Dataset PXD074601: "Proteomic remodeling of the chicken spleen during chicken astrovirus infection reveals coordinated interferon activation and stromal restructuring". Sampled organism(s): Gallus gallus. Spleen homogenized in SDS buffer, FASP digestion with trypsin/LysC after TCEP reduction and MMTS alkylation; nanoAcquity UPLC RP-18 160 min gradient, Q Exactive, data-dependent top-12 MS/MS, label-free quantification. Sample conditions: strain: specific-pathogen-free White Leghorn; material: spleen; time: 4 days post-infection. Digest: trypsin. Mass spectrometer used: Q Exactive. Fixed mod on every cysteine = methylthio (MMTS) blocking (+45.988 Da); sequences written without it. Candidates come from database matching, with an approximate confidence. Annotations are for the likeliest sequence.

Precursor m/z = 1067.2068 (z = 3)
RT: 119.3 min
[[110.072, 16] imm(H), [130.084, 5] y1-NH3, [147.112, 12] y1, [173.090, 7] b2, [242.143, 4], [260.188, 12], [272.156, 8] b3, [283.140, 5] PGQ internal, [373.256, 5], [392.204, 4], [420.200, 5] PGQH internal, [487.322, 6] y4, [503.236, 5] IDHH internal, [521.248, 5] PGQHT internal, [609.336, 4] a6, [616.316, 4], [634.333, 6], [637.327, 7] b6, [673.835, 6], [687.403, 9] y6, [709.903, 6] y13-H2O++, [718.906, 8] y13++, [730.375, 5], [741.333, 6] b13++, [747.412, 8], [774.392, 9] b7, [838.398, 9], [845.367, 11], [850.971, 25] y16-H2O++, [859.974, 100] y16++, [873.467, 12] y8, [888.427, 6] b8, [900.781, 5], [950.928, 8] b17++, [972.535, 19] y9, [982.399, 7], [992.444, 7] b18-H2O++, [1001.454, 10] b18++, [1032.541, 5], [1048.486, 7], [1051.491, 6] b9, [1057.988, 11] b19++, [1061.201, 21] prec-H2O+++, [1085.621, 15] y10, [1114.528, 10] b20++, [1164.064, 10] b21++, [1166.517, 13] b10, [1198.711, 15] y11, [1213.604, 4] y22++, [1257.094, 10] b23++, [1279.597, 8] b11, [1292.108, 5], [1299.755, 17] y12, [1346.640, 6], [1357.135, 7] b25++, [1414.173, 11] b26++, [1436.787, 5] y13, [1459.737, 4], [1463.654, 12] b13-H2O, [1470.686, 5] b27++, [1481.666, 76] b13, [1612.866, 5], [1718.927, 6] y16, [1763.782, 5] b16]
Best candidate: TAVIDHHNYDISDPGQHTLIVADAENLLK
Confidence in the match: very high, 99%
Elemental formula: C140H219N39O47; Mass error: +1.3 ppm; Explained intensity: 83%; Bonds covered: 20 of 28; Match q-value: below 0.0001; Protein's organism: Gallus gallus; Residues the ladder does not order: T1-A2, I4-H6, S12-D13, P14-Q16, A22-D23, A24-E25